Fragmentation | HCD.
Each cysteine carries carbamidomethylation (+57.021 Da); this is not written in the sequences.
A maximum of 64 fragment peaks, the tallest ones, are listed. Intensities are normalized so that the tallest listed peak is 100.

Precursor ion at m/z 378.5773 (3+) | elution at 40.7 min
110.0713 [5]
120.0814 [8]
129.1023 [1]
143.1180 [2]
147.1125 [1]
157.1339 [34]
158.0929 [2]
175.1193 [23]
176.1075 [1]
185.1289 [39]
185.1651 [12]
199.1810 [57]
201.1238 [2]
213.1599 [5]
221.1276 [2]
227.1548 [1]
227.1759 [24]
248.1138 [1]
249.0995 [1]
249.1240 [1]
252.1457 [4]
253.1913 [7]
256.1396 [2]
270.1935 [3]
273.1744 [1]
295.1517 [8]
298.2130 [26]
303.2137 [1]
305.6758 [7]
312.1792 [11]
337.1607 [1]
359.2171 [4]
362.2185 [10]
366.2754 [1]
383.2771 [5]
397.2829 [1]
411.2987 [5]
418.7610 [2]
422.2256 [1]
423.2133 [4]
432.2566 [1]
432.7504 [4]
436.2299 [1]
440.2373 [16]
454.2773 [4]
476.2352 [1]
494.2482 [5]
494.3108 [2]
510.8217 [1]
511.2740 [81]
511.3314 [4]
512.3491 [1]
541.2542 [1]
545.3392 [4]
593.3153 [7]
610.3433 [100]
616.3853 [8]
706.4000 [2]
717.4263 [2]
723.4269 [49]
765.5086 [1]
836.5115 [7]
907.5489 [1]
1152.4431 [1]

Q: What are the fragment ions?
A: 110.0713 -> immonium H; 157.1339 -> int LA-CO; 158.0929 -> y1-NH3; 175.1193 -> y1; 185.1289 -> int LA; 185.1651 -> int IV-CO; 199.1810 -> a2; 213.1599 -> int IV; 227.1759 -> b2; 256.1396 -> y4++; 295.1517 -> y2-NH3; 298.2130 -> b3; 305.6758 -> y5++; 312.1792 -> y2; 337.1607 -> int AQH; 362.2185 -> y6++; 397.2829 -> int ALIV; 411.2987 -> b4; 418.7610 -> y7++; 422.2256 -> y3-H2O; 423.2133 -> y3-NH3; 436.2299 -> int VAQH; 440.2373 -> y3; 454.2773 -> y8++; 494.2482 -> y4-NH3; 510.8217 -> y9++; 511.2740 -> y4; 593.3153 -> y5-NH3; 610.3433 -> y5; 706.4000 -> y6-NH3; 723.4269 -> y6; 836.5115 -> y7; 907.5489 -> y8

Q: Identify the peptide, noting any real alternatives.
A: LLALIVAQHR
Certainty: 99%